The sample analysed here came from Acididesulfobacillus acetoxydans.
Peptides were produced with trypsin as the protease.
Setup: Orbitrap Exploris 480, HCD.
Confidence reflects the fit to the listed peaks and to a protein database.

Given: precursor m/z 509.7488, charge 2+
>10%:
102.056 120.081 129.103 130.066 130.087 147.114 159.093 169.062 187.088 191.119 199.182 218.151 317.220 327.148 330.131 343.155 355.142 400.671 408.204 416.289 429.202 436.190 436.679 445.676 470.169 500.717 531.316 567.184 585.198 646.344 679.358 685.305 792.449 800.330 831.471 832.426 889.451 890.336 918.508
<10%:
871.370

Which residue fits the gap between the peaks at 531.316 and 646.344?
The step is 115.028; aspartate (D) has residue mass 115.027 and matches it.

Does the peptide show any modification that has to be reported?
No modifications to list.

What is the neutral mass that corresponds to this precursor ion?
The m/z less the proton mass (1.00728), all multiplied by 2, is 1017.483 Da.

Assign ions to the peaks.
- a1, 102.056
- y1-H2O, 129.103
- y1-NH3, 130.087
- y1, 147.114
- immonium W, 159.093
- b2-H2O, 169.062
- y2, 218.151
- y3, 317.220
- internal DDV, 330.131
- b3-H2O, 355.142
- y7-NH3^2+, 408.204
- y4, 416.289
- internal DDVV, 429.202
- b4-H2O, 470.169
- y5, 531.316
- b5-H2O, 585.198
- y6, 646.344
- y7, 832.426
- y8, 889.451

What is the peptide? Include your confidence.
{"EGWDDVVAK": 0.99}

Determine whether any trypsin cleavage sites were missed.
No.

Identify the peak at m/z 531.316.
Peak m/z 531.316 -> y5: the last 5 residues (DVVAK), charge 1+.